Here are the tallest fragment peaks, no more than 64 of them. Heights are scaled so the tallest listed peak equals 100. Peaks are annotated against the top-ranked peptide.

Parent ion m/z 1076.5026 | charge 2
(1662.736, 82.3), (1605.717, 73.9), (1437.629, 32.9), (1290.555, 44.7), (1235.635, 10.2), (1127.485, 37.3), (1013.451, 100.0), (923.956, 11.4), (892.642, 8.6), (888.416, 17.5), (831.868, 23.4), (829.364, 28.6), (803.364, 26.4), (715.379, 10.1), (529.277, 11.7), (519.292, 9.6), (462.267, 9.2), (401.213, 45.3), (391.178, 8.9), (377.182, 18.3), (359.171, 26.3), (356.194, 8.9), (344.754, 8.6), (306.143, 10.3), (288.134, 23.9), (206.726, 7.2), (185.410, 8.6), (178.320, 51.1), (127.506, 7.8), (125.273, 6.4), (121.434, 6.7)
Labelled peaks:
401.213 y3 +PER
829.364 y7
1013.451 y9 +PS
1127.485 y10 +N
1290.555 y11 +Y
1437.629 y12 +F
1605.717 y14 +PA
803.364 y14++
1662.736 y15 +G
831.868 y15++
888.416 y16++ +L
306.143 b3 +GFT
377.182 b4 +A
715.379 b8
288.134 b3-H2O
359.171 b4-H2O
529.277 b6-H2O
Ranking:
1. GFTALGPAFYNPSPESDPER (99%)
Molecular formula: C97H138N24O32
Intensity explained: 79%
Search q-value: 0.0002

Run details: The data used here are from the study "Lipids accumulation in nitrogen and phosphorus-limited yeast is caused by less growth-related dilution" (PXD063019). Species listed for the study: Yarrowia lipolytica and Rhodotorula toruloides. Sample details: strain: IFO0880; material: cells; method: label-free data-dependent acquisition, Orbitrap Fusion Lumos. Digestion protease: trypsin. Acquired with HCD fragmentation.